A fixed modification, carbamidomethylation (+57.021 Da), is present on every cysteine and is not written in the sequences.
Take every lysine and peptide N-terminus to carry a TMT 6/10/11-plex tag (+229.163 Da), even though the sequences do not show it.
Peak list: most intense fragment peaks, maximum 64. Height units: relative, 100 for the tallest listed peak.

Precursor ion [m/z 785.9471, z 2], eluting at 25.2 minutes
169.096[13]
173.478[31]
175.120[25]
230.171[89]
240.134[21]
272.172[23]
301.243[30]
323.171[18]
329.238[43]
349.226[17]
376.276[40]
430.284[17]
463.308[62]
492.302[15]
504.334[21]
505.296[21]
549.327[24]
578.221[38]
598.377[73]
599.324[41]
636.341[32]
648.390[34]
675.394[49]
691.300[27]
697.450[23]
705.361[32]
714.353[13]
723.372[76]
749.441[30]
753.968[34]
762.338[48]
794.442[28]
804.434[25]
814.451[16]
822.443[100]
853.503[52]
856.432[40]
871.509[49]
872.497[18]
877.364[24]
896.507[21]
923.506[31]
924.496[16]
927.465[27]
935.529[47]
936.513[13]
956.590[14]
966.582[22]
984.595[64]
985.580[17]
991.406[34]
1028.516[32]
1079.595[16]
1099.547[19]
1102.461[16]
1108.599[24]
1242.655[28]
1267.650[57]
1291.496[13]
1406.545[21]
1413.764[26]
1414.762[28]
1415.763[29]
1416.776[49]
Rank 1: VYGVTFPDSK (secure, 99%)
Formula: C68[13C]8H117N13[15N]2O20; Theoretical neutral mass: 1569.8808 Da; Error: -0.8 ppm; Share of listed intensity explained: 27%; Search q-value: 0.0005; Taxon: Chlamydomonas reinhardtii; Neutral mass: 1569.880 Da; Order not shown by the fragments: P7-D8
Identified fragments:
whole tag	230.171
a1+	301.243
b1+	329.238
y1+	376.276
y2+	463.308
b2+	492.302
b3+	549.327
b4+	648.390
y4+	675.394
b5+	749.441
y5-H2O+	804.434
b6+	896.507
y6+	923.506
y8+	1079.595
b8+	1108.599
y9+	1242.655

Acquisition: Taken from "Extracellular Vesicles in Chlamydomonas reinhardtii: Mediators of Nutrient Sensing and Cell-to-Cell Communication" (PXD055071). Sample: Chlamydomonas reinhardtii. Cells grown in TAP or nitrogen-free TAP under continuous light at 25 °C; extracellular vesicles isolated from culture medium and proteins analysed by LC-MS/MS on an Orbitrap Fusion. Sample details: material: extracellular vesicles from culture medium. Protease for the digest: trypsin. Instrument and fragmentation method: Orbitrap Fusion, HCD.